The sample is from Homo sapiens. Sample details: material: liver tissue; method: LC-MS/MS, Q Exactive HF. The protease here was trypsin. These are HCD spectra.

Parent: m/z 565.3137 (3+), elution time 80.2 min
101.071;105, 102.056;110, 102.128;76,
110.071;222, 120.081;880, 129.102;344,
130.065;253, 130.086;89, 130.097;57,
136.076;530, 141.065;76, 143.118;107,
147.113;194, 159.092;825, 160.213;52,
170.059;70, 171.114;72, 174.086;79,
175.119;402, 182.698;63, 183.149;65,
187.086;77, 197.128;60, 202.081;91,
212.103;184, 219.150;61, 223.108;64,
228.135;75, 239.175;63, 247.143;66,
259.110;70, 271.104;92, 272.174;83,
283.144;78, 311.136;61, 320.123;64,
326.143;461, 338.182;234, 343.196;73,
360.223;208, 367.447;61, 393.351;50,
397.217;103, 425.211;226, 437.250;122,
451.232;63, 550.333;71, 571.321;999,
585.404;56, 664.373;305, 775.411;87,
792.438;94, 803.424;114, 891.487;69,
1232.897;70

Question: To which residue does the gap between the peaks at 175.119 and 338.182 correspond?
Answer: The distance between the peaks is 163.063, which fits the residue mass of tyrosine (Y), 163.063.

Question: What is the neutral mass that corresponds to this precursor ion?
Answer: Applying (m/z − 1.00728) × 3 yields 1692.919 Da.

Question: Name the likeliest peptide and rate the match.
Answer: KVDFELAVQNIVYR
Assignment confidence: 99%

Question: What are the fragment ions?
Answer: 175.12 y1 | 338.18 y2 | 437.25 y3 | 550.33 y4 | 664.37 y5 | 792.44 y6 | 891.49 y7 | 343.20 b3 | 803.42 b7 | 775.41 y6-NH3 | 101.07 imm(Q) | 102.06 imm(E) | 120.08 imm(F) | 136.08 imm(Y)

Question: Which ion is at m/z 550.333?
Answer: The m/z 550.333 peak is y4, meaning the last 4 residues (IVYR), charge 1+.